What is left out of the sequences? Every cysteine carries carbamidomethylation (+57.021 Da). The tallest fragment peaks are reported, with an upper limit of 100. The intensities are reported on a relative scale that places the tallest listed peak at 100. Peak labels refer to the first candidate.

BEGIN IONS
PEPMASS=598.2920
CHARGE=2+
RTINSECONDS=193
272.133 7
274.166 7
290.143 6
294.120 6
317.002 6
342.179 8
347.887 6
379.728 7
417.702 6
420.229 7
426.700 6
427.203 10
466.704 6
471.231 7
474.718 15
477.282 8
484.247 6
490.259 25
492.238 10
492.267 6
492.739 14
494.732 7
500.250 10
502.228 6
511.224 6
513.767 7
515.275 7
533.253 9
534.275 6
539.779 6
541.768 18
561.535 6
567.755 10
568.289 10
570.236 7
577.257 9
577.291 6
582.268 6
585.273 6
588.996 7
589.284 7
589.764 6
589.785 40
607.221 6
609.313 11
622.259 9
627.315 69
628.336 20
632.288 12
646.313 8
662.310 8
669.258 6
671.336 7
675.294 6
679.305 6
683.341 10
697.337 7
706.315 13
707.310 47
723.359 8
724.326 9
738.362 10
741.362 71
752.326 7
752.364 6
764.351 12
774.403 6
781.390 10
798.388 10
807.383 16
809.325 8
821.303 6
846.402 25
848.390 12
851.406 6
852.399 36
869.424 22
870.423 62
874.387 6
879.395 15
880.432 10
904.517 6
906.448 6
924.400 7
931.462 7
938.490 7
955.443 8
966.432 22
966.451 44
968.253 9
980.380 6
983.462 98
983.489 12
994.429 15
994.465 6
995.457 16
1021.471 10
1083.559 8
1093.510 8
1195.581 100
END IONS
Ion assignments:
ion	m/z
y2	290.143
y4	490.259
y5	627.315
y6	741.362
y7	869.424
y8	983.462
y8 2+	492.238
y9 2+	541.768
b6	706.315
b7	807.383
b8	906.448
b9	1021.471
y2-H2O	272.133
y5-H2O	609.313
y6-H2O	723.359
y6-NH3	724.326
y7-H2O	851.406
y7-NH3	852.399
y7-NH3 2+	426.700
y8-NH3	966.432
y9-NH3 2+	533.253
b9-H2O 2+	502.228
p-H2O 2+	589.284
p-NH3 2+	589.785
p	1195.581
internal VNQ	342.179
Best hit: [Acetyl]-AVNQNHTVDR
Conf.: 99%
Other contenders: n/a
Molecular formula: C48H78N18O18 | Calculated monoisotopic mass: 1194.5741 Da | Precursor mass error: -3.9 ppm | Intensity explained: 46% | Cleavages seen: 9 of 9 | Source protein: Postacrosomal sheath WW domain-binding protein (Wbp2nl, Q9D529) | Location: 2-11 | Neutral mass: 1194.569 Da | Order not fixed by the main ion series: none

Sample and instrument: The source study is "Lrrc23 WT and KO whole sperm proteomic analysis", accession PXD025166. The biological source of the sample is Mus musculus. Experimental condition: material: sperm; genotype: wild type; extract: urea lysate, trypsin digest. Digested with trypsin. Analysis was carried out on timsTOF Pro.